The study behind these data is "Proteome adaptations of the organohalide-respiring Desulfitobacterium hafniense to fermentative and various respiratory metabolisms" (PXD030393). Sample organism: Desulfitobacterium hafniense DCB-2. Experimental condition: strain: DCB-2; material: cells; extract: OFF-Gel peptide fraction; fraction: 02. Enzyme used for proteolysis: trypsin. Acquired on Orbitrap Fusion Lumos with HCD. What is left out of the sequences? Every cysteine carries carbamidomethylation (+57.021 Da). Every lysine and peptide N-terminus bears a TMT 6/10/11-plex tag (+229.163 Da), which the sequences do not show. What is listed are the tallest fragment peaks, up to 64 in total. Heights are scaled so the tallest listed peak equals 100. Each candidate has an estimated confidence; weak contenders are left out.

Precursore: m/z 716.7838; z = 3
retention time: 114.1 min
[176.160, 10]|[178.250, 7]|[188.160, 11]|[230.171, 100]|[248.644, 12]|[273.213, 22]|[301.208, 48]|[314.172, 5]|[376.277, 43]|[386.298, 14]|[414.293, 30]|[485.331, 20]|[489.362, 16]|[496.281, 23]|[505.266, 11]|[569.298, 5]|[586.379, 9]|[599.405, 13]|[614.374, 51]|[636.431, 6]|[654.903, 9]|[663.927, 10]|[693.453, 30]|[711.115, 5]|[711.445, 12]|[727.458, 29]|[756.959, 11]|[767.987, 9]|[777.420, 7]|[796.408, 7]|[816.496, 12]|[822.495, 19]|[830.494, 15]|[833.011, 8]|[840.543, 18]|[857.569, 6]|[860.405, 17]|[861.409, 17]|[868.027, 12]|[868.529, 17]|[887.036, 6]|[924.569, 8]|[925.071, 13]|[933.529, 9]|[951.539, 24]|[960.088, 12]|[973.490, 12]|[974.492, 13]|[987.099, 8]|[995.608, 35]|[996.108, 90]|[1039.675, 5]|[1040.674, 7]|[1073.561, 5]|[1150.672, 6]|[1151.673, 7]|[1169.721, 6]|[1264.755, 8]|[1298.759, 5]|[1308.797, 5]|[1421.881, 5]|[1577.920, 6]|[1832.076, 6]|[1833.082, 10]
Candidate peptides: {"AIAEILKEEGFIK": "confident, 99%"}
Chemical formula: C92[13C]12H173N18[15N]3O26 | Intensity explained: 62% | Bonds covered: 12 of 12 | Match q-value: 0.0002 | Source protein: Small ribosomal subunit protein uS8 (rpsH, B8G1Y0) | Organism: Desulfitobacterium hafniense | Neutral mass: 2147.330 Da
Ions assigned: 376.28 -> y1, 489.36 -> y2, 636.43 -> y3, 693.45 -> y4, 822.50 -> y5, 951.54 -> y6, 1308.80 -> y7, 654.90 -> y7^2+, 1421.88 -> y8, 711.45 -> y8^2+, 767.99 -> y9^2+, 868.03 -> y11^2+, 924.57 -> y12^2+, 301.21 -> b1, 414.29 -> b2, 485.33 -> b3, 614.37 -> b4, 727.46 -> b5, 840.54 -> b6, 599.41 -> b7^2+, 663.93 -> b8^2+, 756.96 -> b10^2+, 830.49 -> b11^2+, 887.04 -> b12^2+, 933.53 -> y6-18, 273.21 -> a1, 386.30 -> a2, 586.38 -> a4, 314.17 -> internal IAE, 230.17 -> tag ion, 868.53 -> y11^2+ isotope, 925.07 -> y12^2+ isotope